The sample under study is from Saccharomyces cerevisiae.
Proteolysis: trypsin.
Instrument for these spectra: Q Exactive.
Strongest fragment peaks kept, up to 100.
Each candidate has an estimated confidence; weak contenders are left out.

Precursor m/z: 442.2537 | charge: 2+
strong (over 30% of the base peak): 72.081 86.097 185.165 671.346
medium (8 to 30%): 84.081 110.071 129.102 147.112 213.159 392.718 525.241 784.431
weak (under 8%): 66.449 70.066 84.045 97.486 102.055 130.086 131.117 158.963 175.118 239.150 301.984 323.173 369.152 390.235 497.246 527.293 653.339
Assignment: VIGSHSGVK
Probability correct: 0.99
Modifications: none | Chemical formula: C38H66N12O12 | Mass error: +0.6 ppm | Protein match: S-adenosyl-L-methionine-dependent tRNA 4-demethylwyosine synthase (TYW1, Q08960) | Taxon: Saccharomyces cerevisiae | Residues the ladder does not order: G3-S4, S6-V8
What each peak is: 86.097 is immonium L/I, 185.165 is a2, 671.346 is y7, 72.081 is immonium V, 129.102 is y1-H2O, 84.081 is immonium K-NH3, 784.431 is y8, 110.071 is immonium H, 147.112 is y1, 392.718 is y8++, 213.159 is b2, 653.339 is y7-H2O, 527.293 is y5, 390.235 is y4, 369.152 is int(GSHS), 130.086 is y1-NH3